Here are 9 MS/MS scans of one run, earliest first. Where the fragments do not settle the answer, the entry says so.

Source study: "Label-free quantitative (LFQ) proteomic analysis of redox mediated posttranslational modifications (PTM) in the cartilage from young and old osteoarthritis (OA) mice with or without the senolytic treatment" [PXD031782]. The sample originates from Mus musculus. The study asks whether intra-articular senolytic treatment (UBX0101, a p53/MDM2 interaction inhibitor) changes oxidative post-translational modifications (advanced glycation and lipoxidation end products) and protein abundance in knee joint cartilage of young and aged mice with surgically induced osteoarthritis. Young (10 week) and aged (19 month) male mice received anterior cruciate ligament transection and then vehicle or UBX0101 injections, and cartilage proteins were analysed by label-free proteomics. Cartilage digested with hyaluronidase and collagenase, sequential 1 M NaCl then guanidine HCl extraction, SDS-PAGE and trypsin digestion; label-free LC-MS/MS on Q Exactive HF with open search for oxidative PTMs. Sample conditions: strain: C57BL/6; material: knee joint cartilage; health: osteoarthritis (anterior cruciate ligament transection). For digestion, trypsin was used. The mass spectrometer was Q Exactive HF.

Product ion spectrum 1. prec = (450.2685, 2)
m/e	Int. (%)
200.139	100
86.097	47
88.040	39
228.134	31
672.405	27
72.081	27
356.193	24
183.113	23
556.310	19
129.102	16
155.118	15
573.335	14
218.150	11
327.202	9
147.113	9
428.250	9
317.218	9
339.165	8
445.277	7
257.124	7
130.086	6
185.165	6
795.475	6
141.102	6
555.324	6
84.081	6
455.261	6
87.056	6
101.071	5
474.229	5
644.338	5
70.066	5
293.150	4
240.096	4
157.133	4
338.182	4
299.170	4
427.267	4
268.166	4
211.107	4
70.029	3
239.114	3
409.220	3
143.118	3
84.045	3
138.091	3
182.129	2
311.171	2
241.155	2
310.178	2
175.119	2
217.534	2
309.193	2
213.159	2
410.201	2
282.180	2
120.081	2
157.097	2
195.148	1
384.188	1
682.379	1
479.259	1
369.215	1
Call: (carb)-ALVQQGLK (confidence 85%); else something else (confidence 15%)
Monoisotopic mass: 898.5236 Da
Explained intensity: 68%
Cleavages seen: 5 of 7
Protein: Dehydrogenase/reductase SDR family member 11 (Dhrs11, Q3U0B3)
Order not shown by the fragments: A1-L2, G6-L7
What each peak is:
72.08  Imm-V
84.05  Imm-Q-NH3
84.08  Imm-K-NH3
86.10  Imm-L/I
87.06  a1
101.07  Imm-Q
129.10  y1-H2O
130.09  y1-NH3
147.11  y1
185.17  internal-LV-CO
200.14  a2
213.16  internal-LV
228.13  b2
257.12  internal-QQ
299.17  internal-QGL
309.19  b3-H2O
317.22  y3
327.20  b3
356.19  internal-VQQ
427.27  y4-H2O
428.25  y4-NH3
445.28  y4
455.26  b4
556.31  y5-NH3
573.34  y5
672.41  y6

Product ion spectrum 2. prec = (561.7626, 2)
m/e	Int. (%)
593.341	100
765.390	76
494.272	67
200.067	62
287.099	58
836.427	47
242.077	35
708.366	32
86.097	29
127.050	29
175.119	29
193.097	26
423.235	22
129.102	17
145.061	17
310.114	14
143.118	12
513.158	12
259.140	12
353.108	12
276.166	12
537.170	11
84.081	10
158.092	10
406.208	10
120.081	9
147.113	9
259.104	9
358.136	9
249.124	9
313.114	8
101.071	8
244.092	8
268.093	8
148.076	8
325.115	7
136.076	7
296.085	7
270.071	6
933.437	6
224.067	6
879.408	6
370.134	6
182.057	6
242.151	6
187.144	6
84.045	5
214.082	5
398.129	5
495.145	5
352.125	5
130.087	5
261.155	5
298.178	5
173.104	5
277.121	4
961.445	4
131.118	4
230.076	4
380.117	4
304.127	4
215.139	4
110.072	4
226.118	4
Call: (cam)-DNAGDVAFTR (confidence 70%); else something else (confidence 30%)
What each peak is:
120.08  Imm-F
145.06  a1
158.09  y1-NH3
175.12  y1
244.09  internal-AGD
249.12  internal-FT
259.10  a2
259.14  y2-NH3
270.07  b2-NH3
276.17  y2
287.10  b2
358.14  b3
398.13  b4-NH3
406.21  y3-NH3
423.24  y3
494.27  y4
513.16  b5-NH3
593.34  y5
708.37  y6
765.39  y7
836.43  y8
933.44  y9-NH3

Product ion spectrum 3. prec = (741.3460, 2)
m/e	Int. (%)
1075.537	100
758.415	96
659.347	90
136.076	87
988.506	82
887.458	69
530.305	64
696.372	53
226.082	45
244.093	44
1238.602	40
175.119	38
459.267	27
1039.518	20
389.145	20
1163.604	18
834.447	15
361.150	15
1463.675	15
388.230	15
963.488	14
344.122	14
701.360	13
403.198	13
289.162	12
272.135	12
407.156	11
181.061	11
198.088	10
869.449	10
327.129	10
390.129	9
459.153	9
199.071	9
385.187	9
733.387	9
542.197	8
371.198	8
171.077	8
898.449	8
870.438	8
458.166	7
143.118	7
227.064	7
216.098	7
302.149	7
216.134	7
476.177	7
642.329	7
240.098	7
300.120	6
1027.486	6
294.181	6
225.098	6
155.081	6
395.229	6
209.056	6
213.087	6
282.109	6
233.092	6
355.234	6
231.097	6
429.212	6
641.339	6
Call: Q(deam)NYSTEVEAAVNR (confidence 75%); else QN(deam)YSTEVEAAVNR (confidence 25%)
Too few site-determining ions to place the modification firmly.
What each peak is for the first candidate:
136.08  Imm-Y
175.12  y1
213.09  internal-TE-H2O
216.10  a2
226.08  b2-H2O
227.06  b2-NH3
231.10  internal-TE
244.09  b2
272.14  y2-NH3
289.16  y2
388.23  y3
389.15  b3-H2O
390.13  b3-NH3
407.16  b3
459.27  y4
476.18  b4-H2O
530.31  y5
641.34  y6-H2O
659.35  y6
758.42  y7
869.45  y8-H2O
870.44  y8-NH3
887.46  y8
988.51  y9
1075.54  y10
1238.60  y11

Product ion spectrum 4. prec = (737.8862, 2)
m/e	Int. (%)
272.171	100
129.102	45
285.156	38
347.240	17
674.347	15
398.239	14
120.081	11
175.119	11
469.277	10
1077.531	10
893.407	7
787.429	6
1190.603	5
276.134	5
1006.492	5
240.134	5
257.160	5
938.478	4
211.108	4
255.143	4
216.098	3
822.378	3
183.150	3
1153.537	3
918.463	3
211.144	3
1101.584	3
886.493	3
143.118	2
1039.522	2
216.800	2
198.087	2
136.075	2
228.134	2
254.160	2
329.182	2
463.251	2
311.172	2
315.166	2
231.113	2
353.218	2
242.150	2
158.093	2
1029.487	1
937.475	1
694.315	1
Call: (cam)-VQIALAQYSGDPR (confidence 75%); else something else (confidence 25%)
What each peak is:
129.10  a1
136.08  Imm-Y
158.09  y1-NH3
175.12  y1
242.15  internal-QI
254.16  y2-H2O
255.14  y2-NH3
257.16  a2
272.17  y2
285.16  b2
398.24  b3
469.28  b4
694.32  y6
822.38  y7
893.41  y8
1006.49  y9
1077.53  y10

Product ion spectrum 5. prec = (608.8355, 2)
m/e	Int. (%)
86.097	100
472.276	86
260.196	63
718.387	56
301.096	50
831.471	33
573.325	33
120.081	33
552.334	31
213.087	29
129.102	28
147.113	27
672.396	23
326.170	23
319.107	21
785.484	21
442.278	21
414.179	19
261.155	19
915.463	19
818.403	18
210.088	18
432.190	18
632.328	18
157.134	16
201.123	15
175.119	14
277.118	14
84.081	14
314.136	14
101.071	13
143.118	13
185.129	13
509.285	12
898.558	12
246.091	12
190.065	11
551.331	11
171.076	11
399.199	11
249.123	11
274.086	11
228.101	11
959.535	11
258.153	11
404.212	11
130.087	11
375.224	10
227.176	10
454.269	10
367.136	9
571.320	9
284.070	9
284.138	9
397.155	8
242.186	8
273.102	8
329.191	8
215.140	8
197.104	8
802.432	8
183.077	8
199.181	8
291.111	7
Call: (cam)-C(cam)TLLVTPDLK (confidence 75%); else something else (confidence 25%)
What each peak is:
84.08  Imm-K-NH3
86.10  Imm-L/I
129.10  y1-H2O
130.09  y1-NH3
147.11  y1
190.07  a1
199.18  internal-LL-CO
201.12  internal-VT
213.09  internal-PD
215.14  internal-TL
227.18  internal-LL
242.19  y2-H2O
260.20  y2
291.11  a2
301.10  b2-H2O
314.14  internal-TPD
319.11  b2
326.17  internal-PDL
375.22  y3
414.18  b3-H2O
432.19  b3
454.27  y4-H2O
472.28  y4
573.33  y5
672.40  y6
785.48  y7
898.56  y8

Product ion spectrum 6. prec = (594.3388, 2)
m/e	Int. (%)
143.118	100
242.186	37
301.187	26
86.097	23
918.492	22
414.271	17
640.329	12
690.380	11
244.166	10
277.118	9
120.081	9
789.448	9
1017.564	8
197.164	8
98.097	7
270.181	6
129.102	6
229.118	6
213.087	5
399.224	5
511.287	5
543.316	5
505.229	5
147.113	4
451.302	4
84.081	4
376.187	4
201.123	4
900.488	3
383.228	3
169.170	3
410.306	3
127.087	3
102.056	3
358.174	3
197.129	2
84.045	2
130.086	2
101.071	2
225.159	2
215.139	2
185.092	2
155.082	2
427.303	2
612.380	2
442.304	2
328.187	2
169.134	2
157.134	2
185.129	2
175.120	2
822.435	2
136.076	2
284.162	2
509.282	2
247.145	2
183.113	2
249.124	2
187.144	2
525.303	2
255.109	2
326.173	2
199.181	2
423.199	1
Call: (cam)-IVEVFEIGPK (confidence 90%)
Monoisotopic mass: 1186.6598 Da
Explained intensity: 80%
Cleavages seen: 9 of 9
Protein: Collagen alpha-1(XII) chain (Col12a1, Q60847)
Order not shown by the fragments: none
What each peak is:
84.05  Imm-E-H2O
84.08  Imm-K-NH3
86.10  Imm-L/I
102.06  Imm-E
120.08  Imm-F
127.09  internal-GP-CO
129.10  y1-H2O
130.09  y1-NH3
143.12  a1
147.11  y1
155.08  internal-GP
201.12  internal-VE-CO
229.12  internal-VE
242.19  a2
244.17  y2
247.15  internal-VF
249.12  internal-FE-CO
270.18  b2
277.12  internal-FE
284.16  y3-NH3
301.19  y3
328.19  internal-VEV
358.17  internal-EVF-H2O
376.19  internal-EVF
399.22  b3
414.27  y4
505.23  internal-EVFE
509.28  y9²⁺
525.30  y5-H2O
543.32  y5
690.38  y6
789.45  y7
900.49  y8-H2O
918.49  y8
1017.56  y9

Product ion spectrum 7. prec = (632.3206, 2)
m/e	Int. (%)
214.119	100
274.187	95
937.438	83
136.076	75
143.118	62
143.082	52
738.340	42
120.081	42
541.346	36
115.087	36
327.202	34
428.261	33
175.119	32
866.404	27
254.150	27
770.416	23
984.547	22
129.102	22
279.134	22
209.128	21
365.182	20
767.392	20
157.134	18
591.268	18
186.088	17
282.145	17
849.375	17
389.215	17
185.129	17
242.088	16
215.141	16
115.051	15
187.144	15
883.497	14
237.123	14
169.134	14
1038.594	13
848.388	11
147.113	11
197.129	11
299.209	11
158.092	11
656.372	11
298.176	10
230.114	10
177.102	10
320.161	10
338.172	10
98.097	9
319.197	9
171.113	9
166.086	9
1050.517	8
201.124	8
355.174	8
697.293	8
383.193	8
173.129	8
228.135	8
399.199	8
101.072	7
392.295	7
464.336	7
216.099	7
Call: (carb)-VAIAQFSDDVR (confidence 85%); else something else (confidence 15%)
Monoisotopic mass: 1262.6255 Da
Explained intensity: 48%
Cleavages seen: 9 of 10
Protein: Collagen alpha-3(VI) chain (Col6a3, E9PWQ3)
Order not shown by the fragments: S7-D8
What each peak is:
101.07  Imm-Q
115.09  a1
120.08  Imm-F
143.08  b1
157.13  internal-AI-CO
158.09  y1-NH3
175.12  y1
185.13  internal-AI
214.12  b2
274.19  y2
299.21  a3
327.20  b3
389.22  y3
591.27  y5
738.34  y6
848.39  y7-H2O
849.38  y7-NH3
866.40  y7
937.44  y8
1050.52  y9

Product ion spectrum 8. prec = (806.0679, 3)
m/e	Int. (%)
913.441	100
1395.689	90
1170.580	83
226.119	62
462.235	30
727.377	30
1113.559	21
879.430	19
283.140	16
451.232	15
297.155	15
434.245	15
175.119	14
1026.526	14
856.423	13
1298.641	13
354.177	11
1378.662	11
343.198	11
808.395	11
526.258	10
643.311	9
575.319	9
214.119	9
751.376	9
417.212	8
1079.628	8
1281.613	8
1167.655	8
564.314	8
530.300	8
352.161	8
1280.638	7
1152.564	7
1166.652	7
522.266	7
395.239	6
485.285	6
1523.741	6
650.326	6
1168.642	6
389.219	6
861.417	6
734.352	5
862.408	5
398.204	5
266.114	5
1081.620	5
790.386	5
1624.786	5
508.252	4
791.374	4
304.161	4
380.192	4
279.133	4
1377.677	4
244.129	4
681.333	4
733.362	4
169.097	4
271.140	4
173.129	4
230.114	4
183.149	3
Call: (carb)-VAGPQPAQTGAPQGSLGEYLFER (confidence 85%); else something else (confidence 15%)
Monoisotopic mass: 2415.1819 Da
Explained intensity: 71%
Cleavages seen: 16 of 22
Order not shown by the fragments: V1-A2, P4-Q8, G10-A11
What each peak is:
169.10  internal-PA
175.12  y1
214.12  b2
226.12  y3²⁺
230.11  internal-QT
271.14  b3
283.14  internal-GPQ
297.16  internal-QPA
304.16  y2
354.18  internal-AGPQ
380.19  internal-GPQP
398.20  internal-PAQT
451.23  y3
522.27  internal-PQPAQ
526.26  internal-PAQTGA
564.31  y4
727.38  y5
856.42  y6
913.44  y7
1026.53  y8
1113.56  y9
1152.56  y10-H2O
1170.58  y10
1280.64  y11-H2O
1281.61  y11-NH3
1298.64  y11
1377.68  y12-H2O
1378.66  y12-NH3
1395.69  y12
1523.74  y14
1624.79  y15

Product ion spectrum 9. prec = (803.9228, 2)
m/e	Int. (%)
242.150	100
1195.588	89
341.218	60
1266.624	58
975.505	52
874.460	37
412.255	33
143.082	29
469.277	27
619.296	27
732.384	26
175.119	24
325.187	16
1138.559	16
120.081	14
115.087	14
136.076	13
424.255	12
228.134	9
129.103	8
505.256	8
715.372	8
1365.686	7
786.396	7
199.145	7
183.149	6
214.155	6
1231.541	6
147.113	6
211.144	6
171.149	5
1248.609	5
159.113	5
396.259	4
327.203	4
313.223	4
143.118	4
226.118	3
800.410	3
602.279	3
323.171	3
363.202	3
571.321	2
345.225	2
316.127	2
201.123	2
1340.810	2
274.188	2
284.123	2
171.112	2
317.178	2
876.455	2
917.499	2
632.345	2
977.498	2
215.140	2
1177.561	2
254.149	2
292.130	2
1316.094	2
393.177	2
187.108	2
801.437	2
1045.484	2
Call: (carb)-VVVAGYTAALNC(cam)AVR (confidence 90%)
Monoisotopic mass: 1605.8297 Da
Explained intensity: 85%
Cleavages seen: 13 of 14
Protein: Myosin-binding protein C, fast-type (Mybpc2, Q5XKE0)
Order not shown by the fragments: none
What each peak is:
115.09  a1
136.08  Imm-Y
143.08  b1
143.12  internal-VA-CO
171.11  internal-VA
171.15  internal-VV-CO
175.12  y1
199.15  internal-VV
214.16  a2
228.13  internal-LN
242.15  b2
274.19  y2
292.13  internal-AGY
313.22  a3
327.20  internal-VVAG
341.22  b3
345.23  y3
393.18  internal-AGYT
412.26  b4
469.28  b5
505.26  y4
602.28  y5-NH3
619.30  y5
632.35  b6
715.37  b7-H2O
732.38  y6
786.40  y7-NH3
874.46  y8
975.51  y9
1138.56  y10
1195.59  y11
1248.61  y12-H2O
1266.62  y12
1365.69  y13